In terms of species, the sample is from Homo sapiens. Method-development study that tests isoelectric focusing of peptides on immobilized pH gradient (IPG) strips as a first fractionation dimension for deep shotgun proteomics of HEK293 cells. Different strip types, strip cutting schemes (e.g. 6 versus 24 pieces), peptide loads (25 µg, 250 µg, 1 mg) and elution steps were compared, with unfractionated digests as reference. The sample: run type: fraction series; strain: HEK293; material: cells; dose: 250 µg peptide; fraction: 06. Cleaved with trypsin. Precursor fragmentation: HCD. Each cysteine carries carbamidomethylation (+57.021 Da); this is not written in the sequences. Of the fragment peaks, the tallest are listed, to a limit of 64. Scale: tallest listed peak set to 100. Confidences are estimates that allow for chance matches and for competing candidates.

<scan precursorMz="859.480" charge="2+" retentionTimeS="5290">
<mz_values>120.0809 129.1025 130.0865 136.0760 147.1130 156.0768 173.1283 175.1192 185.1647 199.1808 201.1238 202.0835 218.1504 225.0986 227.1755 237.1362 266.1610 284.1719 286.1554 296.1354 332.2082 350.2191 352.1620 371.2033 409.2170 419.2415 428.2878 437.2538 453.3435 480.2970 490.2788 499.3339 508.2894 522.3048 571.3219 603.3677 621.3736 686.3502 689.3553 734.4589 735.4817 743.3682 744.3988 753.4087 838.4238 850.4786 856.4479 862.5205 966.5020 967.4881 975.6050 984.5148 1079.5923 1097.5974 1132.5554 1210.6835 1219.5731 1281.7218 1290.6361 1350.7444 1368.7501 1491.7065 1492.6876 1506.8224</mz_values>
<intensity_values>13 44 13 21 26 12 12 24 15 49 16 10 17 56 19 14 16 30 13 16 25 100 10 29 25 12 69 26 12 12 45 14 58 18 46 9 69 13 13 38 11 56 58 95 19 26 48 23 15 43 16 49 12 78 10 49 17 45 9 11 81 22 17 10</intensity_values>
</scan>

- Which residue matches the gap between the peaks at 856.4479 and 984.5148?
  Taking the difference yields 128.0669, in agreement with glutamine (Q), residue mass 128.0586.

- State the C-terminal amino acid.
  The residue is lysine (K).

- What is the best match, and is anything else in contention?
  LVHSALIQLGDSLSHK (0.99)

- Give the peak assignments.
  y1-H2O (129.1025), y1-NH3 (130.0865), y1 (147.1130), SL-CO internal (173.1283), a2 (185.1647), LI-CO internal (199.1808), SL internal (201.1238), HS internal (225.0986), LI internal (227.1755), VH internal (237.1362), y2-H2O (266.1610), y2 (284.1719), HSA internal (296.1354), b3-H2O (332.2082), b3 (350.2191), y3 (371.2033), b4-H2O (419.2415), b4 (437.2538), a5 (480.2970), b5-H2O (490.2788), b5 (508.2894), y5 (571.3219), b6-H2O (603.3677), b6 (621.3736), y6 (686.3502), b7 (734.4589), y7 (743.3682), y14-H2O²⁺ (744.3988), y14²⁺ (753.4087), p-H2O²⁺ (850.4786), y8 (856.4479), b8 (862.5205), y9-H2O (966.5020), y9-NH3 (967.4881), b9 (975.6050), y9 (984.5148), y10-H2O (1079.5923), y10 (1097.5974), y11 (1210.6835), y12 (1281.7218), y13-H2O (1350.7444), y13 (1368.7501)

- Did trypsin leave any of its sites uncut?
  The peptide contains none.

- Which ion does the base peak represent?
  m/z 350.2191 is due to b3, that is, the first 3 residues (LVH), charge 1+.

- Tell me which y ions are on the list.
  y1, y2, y3, y5, y6, y7, y8, y9, y10, y11, y12, y13 and y14.

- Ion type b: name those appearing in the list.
  b3, b4, b5, b6, b7, b8 and b9.